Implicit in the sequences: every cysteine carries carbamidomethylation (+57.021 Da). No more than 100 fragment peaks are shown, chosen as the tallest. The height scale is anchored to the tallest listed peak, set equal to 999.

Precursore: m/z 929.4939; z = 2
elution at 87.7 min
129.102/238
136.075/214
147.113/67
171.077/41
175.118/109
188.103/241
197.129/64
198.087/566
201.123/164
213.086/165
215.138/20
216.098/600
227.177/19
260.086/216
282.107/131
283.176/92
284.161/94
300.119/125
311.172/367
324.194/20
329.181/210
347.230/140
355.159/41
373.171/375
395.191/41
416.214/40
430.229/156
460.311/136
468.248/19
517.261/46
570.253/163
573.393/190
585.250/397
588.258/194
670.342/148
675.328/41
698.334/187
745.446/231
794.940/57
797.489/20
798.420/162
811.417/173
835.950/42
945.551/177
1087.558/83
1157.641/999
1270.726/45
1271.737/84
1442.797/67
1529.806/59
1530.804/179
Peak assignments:
147.11  y1
347.23  y3
460.31  y4
573.39  y5
745.45  y7
1157.64  y11
1270.73  y12
1529.81  y15
216.10  b2
329.18  b3
416.21  b4
588.26  b6
129.10  y1-H2O
198.09  b2-H2O
311.17  b3-H2O
570.25  b6-H2O
188.10  a2
197.13  internal TI-H2O
201.12  internal IS
213.09  internal PD
215.14  internal TI
227.18  internal LI
260.09  internal SGD
282.11  internal PDS-H2O
300.12  internal PDS
373.17  internal ISGD
585.25  internal PDSIGD
ID: NTISGDIPDSIGDLISLK
Estimated confidence: confident
PTMs: none
Molecular formula: C80H136N20O30
Calculated monoisotopic mass: 1856.9731 Da
Explained intensity: 73%
Observed mass: 1856.973 Da
Residues the ladder does not order: N1-T2, G5-D6, P8-I11, G12-D13, S16-L17

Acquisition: The sample was sourced from Arabidopsis thaliana. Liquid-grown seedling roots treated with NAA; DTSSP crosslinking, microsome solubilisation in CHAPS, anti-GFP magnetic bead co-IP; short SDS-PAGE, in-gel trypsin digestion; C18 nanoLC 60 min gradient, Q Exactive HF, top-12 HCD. Sample conditions: strain: Col-0; material: roots; treatment: naphthyl acetic acid; dose: 5 µM; time: 3 days after treatment (17 days growth); medium: 0.3x Murashige and Skoog, 1% sucrose, liquid; extract: anti-GFP co-immunoprecipitation of crosslinked microsomes. The proteins were cleaved with trypsin.